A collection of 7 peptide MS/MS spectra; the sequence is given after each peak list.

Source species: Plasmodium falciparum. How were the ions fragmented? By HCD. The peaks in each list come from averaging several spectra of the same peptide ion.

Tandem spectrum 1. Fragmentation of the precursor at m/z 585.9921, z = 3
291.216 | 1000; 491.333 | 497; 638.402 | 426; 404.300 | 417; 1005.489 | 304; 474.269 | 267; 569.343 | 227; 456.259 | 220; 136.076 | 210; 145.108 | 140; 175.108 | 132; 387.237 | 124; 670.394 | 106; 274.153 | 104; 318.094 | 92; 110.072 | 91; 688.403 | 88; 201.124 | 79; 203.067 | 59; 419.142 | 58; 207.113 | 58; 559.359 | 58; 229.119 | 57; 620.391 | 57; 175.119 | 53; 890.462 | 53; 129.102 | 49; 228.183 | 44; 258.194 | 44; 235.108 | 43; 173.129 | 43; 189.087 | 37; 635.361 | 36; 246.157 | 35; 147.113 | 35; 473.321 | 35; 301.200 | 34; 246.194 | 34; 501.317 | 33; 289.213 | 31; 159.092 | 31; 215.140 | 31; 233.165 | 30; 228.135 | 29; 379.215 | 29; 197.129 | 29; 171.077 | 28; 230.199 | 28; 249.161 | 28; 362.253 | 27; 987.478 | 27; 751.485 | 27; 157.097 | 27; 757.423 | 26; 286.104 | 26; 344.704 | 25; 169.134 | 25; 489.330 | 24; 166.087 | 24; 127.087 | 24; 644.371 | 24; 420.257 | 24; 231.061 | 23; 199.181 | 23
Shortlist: {"[+144.1021]-ELSITSDDIFSLK[+144.1021]": "99%"}
PTMs: an iTRAQ 4-plex tag on the N-terminus and an iTRAQ 4-plex tag on K13 | Calculated monoisotopic mass: 1754.9546 Da | Order taken from the database: I4-T5, S6-D7
Explained peaks:
291.216 | 1000 y1+; 491.333 | 497 y3+; 638.402 | 426 y4+; 404.300 | 417 y2+; 1005.489 | 304 b8+; 474.269 | 267 b3+; 569.343 | 227 b4-H2O+; 456.259 | 220 b3-H2O+; 136.076 | 210 n/a; 145.108 | 140 tag ion; 175.108 | 132 n/a; 387.237 | 124 b2+; 670.394 | 106 b5-H2O+; 274.153 | 104 b1+; 318.094 | 92 internal-SDD; 110.072 | 91 n/a; 688.403 | 88 b5+; 201.124 | 79 internal-LS; 203.067 | 59 internal-SD; 419.142 | 58 internal-TSDD; 207.113 | 58 internal-FS-CO; 559.359 | 58 n/a; 229.119 | 57 internal-DI; 620.391 | 57 y4-H2O+; 175.119 | 53 n/a; 890.462 | 53 b7+; 129.102 | 49 n/a; 228.183 | 44 n/a; 258.194 | 44 n/a; 235.108 | 43 internal-FS; 173.129 | 43 internal-LS-CO; 189.087 | 37 internal-TS; 635.361 | 36 n/a; 246.157 | 35 a1+; 147.113 | 35 n/a; 473.321 | 35 y3-H2O+; 301.200 | 34 n/a; 246.194 | 34 n/a; 501.317 | 33 n/a; 289.213 | 31 n/a; 159.092 | 31 n/a; 215.140 | 31 internal-IT; 233.165 | 30 n/a; 228.135 | 29 n/a; 379.215 | 29 n/a; 197.129 | 29 internal-IT-H2O; 171.077 | 28 internal-TS-H2O; 230.199 | 28 n/a; 249.161 | 28 n/a; 362.253 | 27 n/a; 987.478 | 27 b8-H2O+; 751.485 | 27 y5+; 157.097 | 27 n/a; 757.423 | 26 b6-H2O+; 286.104 | 26 n/a; 344.704 | 25 n/a; 169.134 | 25 n/a; 489.330 | 24 n/a; 166.087 | 24 n/a; 127.087 | 24 n/a; 644.371 | 24 n/a; 420.257 | 24 n/a; 231.061 | 23 internal-DD; 199.181 | 23 n/a

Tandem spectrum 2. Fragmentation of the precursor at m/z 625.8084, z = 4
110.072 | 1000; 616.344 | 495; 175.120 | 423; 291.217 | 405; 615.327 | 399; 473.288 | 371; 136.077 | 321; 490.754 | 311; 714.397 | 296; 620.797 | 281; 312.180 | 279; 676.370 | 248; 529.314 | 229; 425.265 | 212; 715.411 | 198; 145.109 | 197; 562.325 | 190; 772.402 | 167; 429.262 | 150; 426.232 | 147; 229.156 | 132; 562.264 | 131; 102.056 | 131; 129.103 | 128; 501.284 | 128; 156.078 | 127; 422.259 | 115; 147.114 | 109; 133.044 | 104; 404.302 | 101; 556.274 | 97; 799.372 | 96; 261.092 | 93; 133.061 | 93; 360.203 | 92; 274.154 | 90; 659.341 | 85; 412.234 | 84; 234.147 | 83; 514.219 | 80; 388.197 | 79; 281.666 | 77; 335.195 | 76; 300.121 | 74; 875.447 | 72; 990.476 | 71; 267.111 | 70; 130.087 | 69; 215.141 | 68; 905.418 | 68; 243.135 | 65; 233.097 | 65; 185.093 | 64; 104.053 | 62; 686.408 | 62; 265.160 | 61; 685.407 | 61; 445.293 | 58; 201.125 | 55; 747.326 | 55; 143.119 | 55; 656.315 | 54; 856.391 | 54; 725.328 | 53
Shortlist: {"[+144.1021]-ENLNVHEMELEDNINHIHR": "99%"}
PTMs: an iTRAQ 4-plex tag on the N-terminus | Calculated monoisotopic mass: 2499.2047 Da | Order taken from the database: L10-D12
Explained peaks:
110.072 | 1000 immonium H; 616.344 | 495 n/a; 175.120 | 423 y1+; 291.217 | 405 n/a; 615.327 | 399 b4+; 473.288 | 371 a3+; 136.077 | 321 n/a; 490.754 | 311 b7++; 714.397 | 296 b5+; 620.797 | 281 b9++; 312.180 | 279 y2+; 676.370 | 248 y5+; 529.314 | 229 n/a; 425.265 | 212 y3+; 715.411 | 198 b5+ isotope; 145.109 | 197 tag ion; 562.325 | 190 y4+; 772.402 | 167 n/a; 429.262 | 150 n/a; 426.232 | 147 b6++; 229.156 | 132 n/a; 562.264 | 131 n/a; 102.056 | 131 immonium E; 129.103 | 128 n/a; 501.284 | 128 b3+; 156.078 | 127 n/a; 422.259 | 115 n/a; 147.114 | 109 n/a; 133.044 | 104 n/a; 404.302 | 101 n/a; 556.274 | 97 b8++; 799.372 | 96 b12++; 261.092 | 93 internal-EM; 133.061 | 93 n/a; 360.203 | 92 a2+; 274.154 | 90 b1+; 659.341 | 85 y5-NH3+; 412.234 | 84 n/a; 234.147 | 83 n/a; 514.219 | 80 n/a; 388.197 | 79 b2+; 281.666 | 77 y4++; 335.195 | 76 n/a; 300.121 | 74 n/a; 875.447 | 72 n/a; 990.476 | 71 n/a; 267.111 | 70 internal-HE; 130.087 | 69 n/a; 215.141 | 68 internal-EL-CO; 905.418 | 68 n/a; 243.135 | 65 internal-EL; 233.097 | 65 internal-EM-CO; 185.093 | 64 n/a; 104.053 | 62 immonium M; 686.408 | 62 a5+; 265.160 | 61 n/a; 685.407 | 61 n/a; 445.293 | 58 n/a; 201.125 | 55 n/a; 747.326 | 55 n/a; 143.119 | 55 n/a; 656.315 | 54 n/a; 856.391 | 54 b13++; 725.328 | 53 n/a

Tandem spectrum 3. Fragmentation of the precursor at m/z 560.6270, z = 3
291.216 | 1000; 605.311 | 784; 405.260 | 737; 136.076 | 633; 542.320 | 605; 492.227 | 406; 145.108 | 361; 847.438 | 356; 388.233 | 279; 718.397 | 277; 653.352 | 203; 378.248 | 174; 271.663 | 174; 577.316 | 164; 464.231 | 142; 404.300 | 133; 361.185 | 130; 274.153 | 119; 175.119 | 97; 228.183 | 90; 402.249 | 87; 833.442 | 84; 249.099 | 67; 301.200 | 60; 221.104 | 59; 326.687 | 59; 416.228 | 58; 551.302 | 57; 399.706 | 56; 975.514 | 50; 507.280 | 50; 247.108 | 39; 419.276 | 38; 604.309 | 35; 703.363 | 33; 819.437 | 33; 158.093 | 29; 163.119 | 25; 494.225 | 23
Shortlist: {"[+144.1021]-ESMLLEYQHNK[+144.1021]": "99%"}
PTMs: an iTRAQ 4-plex tag on the N-terminus and an iTRAQ 4-plex tag on K11 | Calculated monoisotopic mass: 1678.8592 Da | Order taken from the database: Y7-Q8
Explained peaks:
291.216 | 1000 y1+; 605.311 | 784 b4+; 405.260 | 737 y2+; 136.076 | 633 immonium Y; 542.320 | 605 y3+; 492.227 | 406 b3+; 145.108 | 361 tag ion; 847.438 | 356 b6+; 388.233 | 279 y2-NH3+; 718.397 | 277 b5+; 653.352 | 203 y4-NH3+; 378.248 | 174 n/a; 271.663 | 174 y3++; 577.316 | 164 a4+; 464.231 | 142 a3+; 404.300 | 133 n/a; 361.185 | 130 b2+; 274.153 | 119 b1+; 175.119 | 97 n/a; 228.183 | 90 n/a; 402.249 | 87 n/a; 833.442 | 84 y5+; 249.099 | 67 n/a; 301.200 | 60 n/a; 221.104 | 59 n/a; 326.687 | 59 n/a; 416.228 | 58 n/a; 551.302 | 57 n/a; 399.706 | 56 n/a; 975.514 | 50 n/a; 507.280 | 50 n/a; 247.108 | 39 n/a; 419.276 | 38 n/a; 604.309 | 35 n/a; 703.363 | 33 n/a; 819.437 | 33 a6+; 158.093 | 29 n/a; 163.119 | 25 n/a; 494.225 | 23 n/a

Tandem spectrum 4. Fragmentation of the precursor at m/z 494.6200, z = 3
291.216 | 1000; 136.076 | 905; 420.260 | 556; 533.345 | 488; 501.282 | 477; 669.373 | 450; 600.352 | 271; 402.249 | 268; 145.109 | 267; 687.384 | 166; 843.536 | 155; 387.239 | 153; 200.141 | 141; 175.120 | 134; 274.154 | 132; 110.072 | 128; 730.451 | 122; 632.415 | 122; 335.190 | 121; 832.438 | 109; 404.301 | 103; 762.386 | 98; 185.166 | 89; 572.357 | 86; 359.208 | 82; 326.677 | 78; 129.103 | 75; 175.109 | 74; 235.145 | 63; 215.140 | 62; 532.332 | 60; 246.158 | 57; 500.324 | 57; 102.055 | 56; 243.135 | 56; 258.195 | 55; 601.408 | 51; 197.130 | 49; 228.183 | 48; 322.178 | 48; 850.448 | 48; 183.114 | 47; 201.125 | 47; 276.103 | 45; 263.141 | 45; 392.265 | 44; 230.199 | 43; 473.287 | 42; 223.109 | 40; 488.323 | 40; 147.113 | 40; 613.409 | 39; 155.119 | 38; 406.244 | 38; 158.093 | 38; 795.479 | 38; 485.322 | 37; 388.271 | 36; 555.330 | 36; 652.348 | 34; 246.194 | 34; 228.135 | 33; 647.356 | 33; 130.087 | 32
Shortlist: {"[+144.1021]-ELNVSYVIEK[+144.1021]": "99%"}
PTMs: an iTRAQ 4-plex tag on the N-terminus and an iTRAQ 4-plex tag on K10 | Calculated monoisotopic mass: 1480.8381 Da | Order taken from the database: none
Explained peaks:
291.216 | 1000 y1+; 136.076 | 905 immonium Y; 420.260 | 556 y2+; 533.345 | 488 y3+; 501.282 | 477 b3+; 669.373 | 450 b5-H2O+; 600.352 | 271 b4+; 402.249 | 268 y2-H2O+; 145.109 | 267 tag ion; 687.384 | 166 b5+; 843.536 | 155 n/a; 387.239 | 153 b2+; 200.141 | 141 internal-LN-CO; 175.120 | 134 n/a; 274.154 | 132 b1+; 110.072 | 128 n/a; 730.451 | 122 n/a; 632.415 | 122 y4+; 335.190 | 121 n/a; 832.438 | 109 b6-H2O+; 404.301 | 103 n/a; 762.386 | 98 n/a; 185.166 | 89 n/a; 572.357 | 86 a4+; 359.208 | 82 n/a; 326.677 | 78 n/a; 129.103 | 75 n/a; 175.109 | 74 n/a; 235.145 | 63 internal-YV-CO; 215.140 | 62 internal-IE-CO; 532.332 | 60 n/a; 246.158 | 57 a1+; 500.324 | 57 n/a; 102.055 | 56 immonium E; 243.135 | 56 internal-IE; 258.195 | 55 n/a; 601.408 | 51 n/a; 197.130 | 49 n/a; 228.183 | 48 n/a; 322.178 | 48 n/a; 850.448 | 48 b6+; 183.114 | 47 n/a; 201.125 | 47 n/a; 276.103 | 45 n/a; 263.141 | 45 internal-YV; 392.265 | 44 n/a; 230.199 | 43 n/a; 473.287 | 42 a3+; 223.109 | 40 n/a; 488.323 | 40 n/a; 147.113 | 40 n/a; 613.409 | 39 n/a; 155.119 | 38 n/a; 406.244 | 38 n/a; 158.093 | 38 n/a; 795.479 | 38 y5+; 485.322 | 37 n/a; 388.271 | 36 n/a; 555.330 | 36 n/a; 652.348 | 34 n/a; 246.194 | 34 n/a; 228.135 | 33 internal-LN; 647.356 | 33 n/a; 130.087 | 32 n/a

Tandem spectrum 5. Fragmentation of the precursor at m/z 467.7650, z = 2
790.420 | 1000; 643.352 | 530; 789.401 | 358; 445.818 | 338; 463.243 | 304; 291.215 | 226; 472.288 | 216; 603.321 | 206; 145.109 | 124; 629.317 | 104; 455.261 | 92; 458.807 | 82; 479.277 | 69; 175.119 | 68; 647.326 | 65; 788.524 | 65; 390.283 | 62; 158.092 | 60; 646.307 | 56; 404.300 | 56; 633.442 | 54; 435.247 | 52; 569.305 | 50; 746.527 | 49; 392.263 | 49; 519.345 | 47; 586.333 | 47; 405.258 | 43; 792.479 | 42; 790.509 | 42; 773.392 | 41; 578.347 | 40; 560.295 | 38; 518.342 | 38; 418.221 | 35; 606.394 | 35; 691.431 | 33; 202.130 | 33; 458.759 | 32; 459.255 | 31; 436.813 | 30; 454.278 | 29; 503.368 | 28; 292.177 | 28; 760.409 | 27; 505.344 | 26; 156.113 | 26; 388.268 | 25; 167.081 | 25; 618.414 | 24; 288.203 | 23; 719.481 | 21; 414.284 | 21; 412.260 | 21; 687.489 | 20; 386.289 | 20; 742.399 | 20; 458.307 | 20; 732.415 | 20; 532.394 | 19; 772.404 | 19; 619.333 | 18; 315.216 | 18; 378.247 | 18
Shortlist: {"[+144.1021]-FGNPSLR": "99%"}
PTMs: an iTRAQ 4-plex tag on the N-terminus | Calculated monoisotopic mass: 933.5154 Da | Order taken from the database: none
Explained peaks:
790.420 | 1000 n/a; 643.352 | 530 y6+; 789.401 | 358 n/a; 445.818 | 338 n/a; 463.243 | 304 b3+; 291.215 | 226 n/a; 472.288 | 216 y4+; 603.321 | 206 n/a; 145.109 | 124 tag ion; 629.317 | 104 b5-H2O+; 455.261 | 92 y4-NH3+; 458.807 | 82 n/a; 479.277 | 69 n/a; 175.119 | 68 y1+; 647.326 | 65 b5+; 788.524 | 65 n/a; 390.283 | 62 n/a; 158.092 | 60 y1-NH3+; 646.307 | 56 n/a; 404.300 | 56 n/a; 633.442 | 54 n/a; 435.247 | 52 a3+; 569.305 | 50 y5-NH3+; 746.527 | 49 n/a; 392.263 | 49 n/a; 519.345 | 47 n/a; 586.333 | 47 y5+; 405.258 | 43 n/a; 792.479 | 42 n/a; 790.509 | 42 n/a; 773.392 | 41 n/a; 578.347 | 40 n/a; 560.295 | 38 b4+; 518.342 | 38 n/a; 418.221 | 35 n/a; 606.394 | 35 n/a; 691.431 | 33 n/a; 202.130 | 33 n/a; 458.759 | 32 prec-H2O++; 459.255 | 31 prec-NH3++; 436.813 | 30 n/a; 454.278 | 29 y4-H2O+; 503.368 | 28 n/a; 292.177 | 28 b1+; 760.409 | 27 b6+; 505.344 | 26 n/a; 156.113 | 26 n/a; 388.268 | 25 n/a; 167.081 | 25 n/a; 618.414 | 24 n/a; 288.203 | 23 y2+; 719.481 | 21 n/a; 414.284 | 21 n/a; 412.260 | 21 n/a; 687.489 | 20 n/a; 386.289 | 20 n/a; 742.399 | 20 b6-H2O+; 458.307 | 20 n/a; 732.415 | 20 a6+; 532.394 | 19 n/a; 772.404 | 19 n/a; 619.333 | 18 a5+; 315.216 | 18 n/a; 378.247 | 18 n/a

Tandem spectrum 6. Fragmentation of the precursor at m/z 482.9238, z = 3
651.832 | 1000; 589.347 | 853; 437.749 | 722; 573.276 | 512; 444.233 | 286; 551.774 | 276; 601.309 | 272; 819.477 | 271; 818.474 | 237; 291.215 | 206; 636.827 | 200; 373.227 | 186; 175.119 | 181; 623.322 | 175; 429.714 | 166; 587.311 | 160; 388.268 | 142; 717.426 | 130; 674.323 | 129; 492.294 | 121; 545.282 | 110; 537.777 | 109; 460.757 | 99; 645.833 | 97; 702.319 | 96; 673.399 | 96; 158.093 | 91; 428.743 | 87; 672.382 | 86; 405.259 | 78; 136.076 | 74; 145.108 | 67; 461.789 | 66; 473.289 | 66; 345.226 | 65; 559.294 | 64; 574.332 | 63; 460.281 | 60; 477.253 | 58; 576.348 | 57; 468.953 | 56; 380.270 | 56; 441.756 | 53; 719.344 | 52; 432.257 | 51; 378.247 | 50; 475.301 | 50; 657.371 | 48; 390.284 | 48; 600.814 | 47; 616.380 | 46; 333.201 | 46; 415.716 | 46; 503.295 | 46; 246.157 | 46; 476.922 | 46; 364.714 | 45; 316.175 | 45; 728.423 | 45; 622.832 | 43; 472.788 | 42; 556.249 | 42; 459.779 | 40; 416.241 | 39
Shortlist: {"[+144.1021]-GGGQEERPFVAR": "99%"}
PTMs: an iTRAQ 4-plex tag on the N-terminus | Calculated monoisotopic mass: 1445.7497 Da | Order taken from the database: none
Explained peaks:
651.832 | 1000 n/a; 589.347 | 853 y5+; 437.749 | 722 y7++; 573.276 | 512 b5+; 444.233 | 286 b4+; 551.774 | 276 b9++; 601.309 | 272 b10++; 819.477 | 271 n/a; 818.474 | 237 n/a; 291.215 | 206 n/a; 636.827 | 200 b11++; 373.227 | 186 y6++; 175.119 | 181 y1+; 623.322 | 175 y11++; 429.714 | 166 b7++; 587.311 | 160 n/a; 388.268 | 142 n/a; 717.426 | 130 n/a; 674.323 | 129 a6+; 492.294 | 121 y4+; 545.282 | 110 a5+; 537.777 | 109 n/a; 460.757 | 99 n/a; 645.833 | 97 n/a; 702.319 | 96 b6+; 673.399 | 96 n/a; 158.093 | 91 y1-NH3+; 428.743 | 87 y7-H2O++; 672.382 | 86 n/a; 405.259 | 78 n/a; 136.076 | 74 n/a; 145.108 | 67 tag ion; 461.789 | 66 n/a; 473.289 | 66 n/a; 345.226 | 65 y3+; 559.294 | 64 n/a; 574.332 | 63 n/a; 460.281 | 60 n/a; 477.253 | 58 prec-NH3+++; 576.348 | 57 n/a; 468.953 | 56 n/a; 380.270 | 56 n/a; 441.756 | 53 n/a; 719.344 | 52 n/a; 432.257 | 51 n/a; 378.247 | 50 n/a; 475.301 | 50 n/a; 657.371 | 48 n/a; 390.284 | 48 n/a; 600.814 | 47 n/a; 616.380 | 46 n/a; 333.201 | 46 n/a; 415.716 | 46 n/a; 503.295 | 46 n/a; 246.157 | 46 y2+; 476.922 | 46 prec-H2O+++; 364.714 | 45 y6-NH3++; 316.175 | 45 b3+; 728.423 | 45 y6-NH3+; 622.832 | 43 n/a; 472.788 | 42 n/a; 556.249 | 42 b5-NH3+; 459.779 | 40 n/a; 416.241 | 39 a4+

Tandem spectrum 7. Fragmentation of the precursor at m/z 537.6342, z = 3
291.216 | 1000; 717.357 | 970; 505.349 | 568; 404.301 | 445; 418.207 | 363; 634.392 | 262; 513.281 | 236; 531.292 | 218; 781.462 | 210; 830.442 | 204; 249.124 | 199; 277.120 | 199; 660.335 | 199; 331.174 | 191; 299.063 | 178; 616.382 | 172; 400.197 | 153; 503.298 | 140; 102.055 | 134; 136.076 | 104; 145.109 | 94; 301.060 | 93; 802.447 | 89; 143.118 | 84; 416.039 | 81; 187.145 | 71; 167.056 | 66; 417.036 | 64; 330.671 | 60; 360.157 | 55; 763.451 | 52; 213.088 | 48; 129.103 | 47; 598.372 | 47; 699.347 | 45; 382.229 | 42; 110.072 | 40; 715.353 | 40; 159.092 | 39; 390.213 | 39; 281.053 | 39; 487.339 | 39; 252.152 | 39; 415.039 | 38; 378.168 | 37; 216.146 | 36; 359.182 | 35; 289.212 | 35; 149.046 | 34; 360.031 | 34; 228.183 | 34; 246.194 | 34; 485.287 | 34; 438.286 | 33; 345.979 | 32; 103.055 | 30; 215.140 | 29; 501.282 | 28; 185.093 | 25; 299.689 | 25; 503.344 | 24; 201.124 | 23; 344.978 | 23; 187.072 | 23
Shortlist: {"[+144.1021]-ADSIEGIFETLK[+144.1021]": "99%"}
PTMs: an iTRAQ 4-plex tag on the N-terminus and an iTRAQ 4-plex tag on K12 | Calculated monoisotopic mass: 1609.8807 Da | Order taken from the database: none
Explained peaks:
291.216 | 1000 y1+; 717.357 | 970 b6+; 505.349 | 568 y3+; 404.301 | 445 y2+; 418.207 | 363 b3+; 634.392 | 262 y4+; 513.281 | 236 b4-H2O+; 531.292 | 218 b4+; 781.462 | 210 y5+; 830.442 | 204 b7+; 249.124 | 199 internal-FE-CO; 277.120 | 199 internal-FE; 660.335 | 199 b5+; 331.174 | 191 b2+; 299.063 | 178 n/a; 616.382 | 172 y4-H2O+; 400.197 | 153 b3-H2O+; 503.298 | 140 a4+; 102.055 | 134 immonium E; 136.076 | 104 n/a; 145.109 | 94 tag ion; 301.060 | 93 n/a; 802.447 | 89 a7+; 143.118 | 84 n/a; 416.039 | 81 n/a; 187.145 | 71 internal-TL-CO; 167.056 | 66 n/a; 417.036 | 64 n/a; 330.671 | 60 n/a; 360.157 | 55 internal-FET-H2O; 763.451 | 52 y5-H2O+; 213.088 | 48 n/a; 129.103 | 47 n/a; 598.372 | 47 n/a; 699.347 | 45 b6-H2O+; 382.229 | 42 y5-H2O++; 110.072 | 40 n/a; 715.353 | 40 n/a; 159.092 | 39 n/a; 390.213 | 39 a3+; 281.053 | 39 n/a; 487.339 | 39 y3-H2O+; 252.152 | 39 n/a; 415.039 | 38 n/a; 378.168 | 37 internal-FET; 216.146 | 36 b1+; 359.182 | 35 n/a; 289.212 | 35 n/a; 149.046 | 34 n/a; 360.031 | 34 n/a; 228.183 | 34 n/a; 246.194 | 34 n/a; 485.287 | 34 n/a; 438.286 | 33 n/a; 345.979 | 32 n/a; 103.055 | 30 n/a; 215.140 | 29 internal-TL; 501.282 | 28 n/a; 185.093 | 25 n/a; 299.689 | 25 n/a; 503.344 | 24 n/a; 201.124 | 23 internal-SI; 344.978 | 23 n/a; 187.072 | 23 internal-EG